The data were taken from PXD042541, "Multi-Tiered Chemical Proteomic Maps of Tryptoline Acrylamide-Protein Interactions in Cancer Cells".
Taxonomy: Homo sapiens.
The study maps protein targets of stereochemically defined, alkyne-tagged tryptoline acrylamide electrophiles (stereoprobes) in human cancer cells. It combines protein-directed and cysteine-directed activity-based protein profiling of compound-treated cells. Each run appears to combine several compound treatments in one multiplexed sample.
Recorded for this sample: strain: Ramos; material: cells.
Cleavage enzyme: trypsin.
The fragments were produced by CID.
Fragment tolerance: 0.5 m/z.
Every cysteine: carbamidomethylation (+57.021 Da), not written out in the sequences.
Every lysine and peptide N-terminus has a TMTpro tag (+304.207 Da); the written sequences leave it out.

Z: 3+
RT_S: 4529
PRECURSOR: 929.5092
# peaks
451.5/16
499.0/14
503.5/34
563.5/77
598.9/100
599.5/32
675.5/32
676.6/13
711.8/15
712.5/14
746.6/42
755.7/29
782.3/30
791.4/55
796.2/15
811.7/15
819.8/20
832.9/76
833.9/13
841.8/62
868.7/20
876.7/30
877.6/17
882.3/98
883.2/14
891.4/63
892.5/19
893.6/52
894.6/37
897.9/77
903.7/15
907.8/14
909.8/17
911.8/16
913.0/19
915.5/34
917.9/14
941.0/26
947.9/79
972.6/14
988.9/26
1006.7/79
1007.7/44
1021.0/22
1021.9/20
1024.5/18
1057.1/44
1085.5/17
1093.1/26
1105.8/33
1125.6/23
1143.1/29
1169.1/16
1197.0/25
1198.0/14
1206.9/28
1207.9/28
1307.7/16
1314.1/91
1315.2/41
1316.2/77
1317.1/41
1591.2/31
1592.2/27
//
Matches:
  KMQEAPESATVIFAGDTNLR, 0.99
Cleavages seen: 13 of 19; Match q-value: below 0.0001; Organism: Homo sapiens; Precursor neutral mass: 2785.506 Da
Fragment assignments: 499.0: b3++, 503.5: y4+, 563.5: b4++, 675.5: y6+, 676.6: y6+ isotope, 746.6: y7+, 755.7: b8++, 791.4: b9++, 796.2: y15++, 841.8: b10++, 868.7: b2+, 882.3: b11-H2O++, 891.4: b11++, 893.6: y8+, 894.6: y8+ isotope, 947.9: b12++, 1006.7: y9+, 1007.7: y9+ isotope, 1057.1: b14++, 1085.5: b15++, 1105.8: y10+, 1197.0: b5+, 1198.0: b5+ isotope, 1206.9: y11+